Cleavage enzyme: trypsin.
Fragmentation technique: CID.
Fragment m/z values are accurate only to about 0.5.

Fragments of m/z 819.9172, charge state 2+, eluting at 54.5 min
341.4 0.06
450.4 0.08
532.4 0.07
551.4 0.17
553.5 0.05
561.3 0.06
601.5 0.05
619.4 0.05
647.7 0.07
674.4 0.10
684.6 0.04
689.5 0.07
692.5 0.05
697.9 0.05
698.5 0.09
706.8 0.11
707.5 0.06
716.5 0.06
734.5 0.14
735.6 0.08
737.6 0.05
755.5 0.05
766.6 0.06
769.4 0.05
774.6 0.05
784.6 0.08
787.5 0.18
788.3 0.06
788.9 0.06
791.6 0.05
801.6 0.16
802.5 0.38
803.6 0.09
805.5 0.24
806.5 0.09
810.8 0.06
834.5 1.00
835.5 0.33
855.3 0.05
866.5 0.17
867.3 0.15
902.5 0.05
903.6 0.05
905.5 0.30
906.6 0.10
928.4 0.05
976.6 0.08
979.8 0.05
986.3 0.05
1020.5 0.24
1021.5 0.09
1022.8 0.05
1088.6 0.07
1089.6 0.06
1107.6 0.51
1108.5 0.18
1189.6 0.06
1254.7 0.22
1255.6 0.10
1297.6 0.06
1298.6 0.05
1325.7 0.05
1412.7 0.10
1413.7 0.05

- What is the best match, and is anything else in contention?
  LLSAFSDAPWTFQR
Confidence: 99%
Competing matches: none

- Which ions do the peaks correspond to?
  450.4 y3
532.4 b5
551.4 y4
601.5 b6-H2O
619.4 b6
706.8 y12++
716.5 b7-H2O
734.5 b7
735.6 b7 M+1
787.5 b8-H2O
788.3 b8-H2O M+1
805.5 b8
806.5 b8 M+1
834.5 y6
835.5 y6 M+1
902.5 b9
905.5 y7
906.6 y7 M+1
1020.5 y8
1021.5 y8 M+1
1088.6 b10
1107.6 y9
1108.5 y9 M+1
1189.6 b11
1254.7 y10
1255.6 y10 M+1
1325.7 y11
1412.7 y12
1413.7 y12 M+1

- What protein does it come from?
  Uncharacterized protein (CHLRE_10g463700v5, A0A2K3DC35), residues 116 to 129.